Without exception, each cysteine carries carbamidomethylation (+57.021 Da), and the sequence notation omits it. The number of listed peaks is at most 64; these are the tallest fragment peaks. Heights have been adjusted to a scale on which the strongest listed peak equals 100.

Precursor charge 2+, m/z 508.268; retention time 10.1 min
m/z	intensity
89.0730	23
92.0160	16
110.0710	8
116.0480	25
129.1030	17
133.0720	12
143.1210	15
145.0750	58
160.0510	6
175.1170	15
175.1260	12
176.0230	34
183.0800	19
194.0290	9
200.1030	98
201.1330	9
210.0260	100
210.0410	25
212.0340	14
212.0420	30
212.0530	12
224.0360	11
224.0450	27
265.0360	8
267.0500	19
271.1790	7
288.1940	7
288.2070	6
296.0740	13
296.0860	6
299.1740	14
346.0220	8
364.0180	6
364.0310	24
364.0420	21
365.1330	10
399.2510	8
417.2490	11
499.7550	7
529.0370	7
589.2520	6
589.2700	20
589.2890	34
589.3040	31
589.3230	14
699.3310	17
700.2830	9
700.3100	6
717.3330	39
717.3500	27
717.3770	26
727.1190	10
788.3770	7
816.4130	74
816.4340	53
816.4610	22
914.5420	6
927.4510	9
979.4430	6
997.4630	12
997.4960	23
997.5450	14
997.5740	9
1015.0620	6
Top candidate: AQVQGDELR 90%
Molecular formula: C41H70N14O16 | Calculated mass: 1014.5094 Da | Intensity explained: 27% | Residues the ladder does not order: A1-Q2, G5-D6
Fragment assignments:
mz,ion
175.1170,y1
183.0800,b2-NH3
200.1030,b2
271.1790,a3
288.2070,y2
299.1740,b3
417.2490,y3
499.7550,p-NH3++
589.2890,y5
699.3310,y6-H2O
717.3500,y6
816.4130,y7
927.4510,y8-NH3

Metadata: Source species: Streptomyces globisporus. Proteins were proteolysed with trypsin. The spectra were recorded on TripleTOF 5600.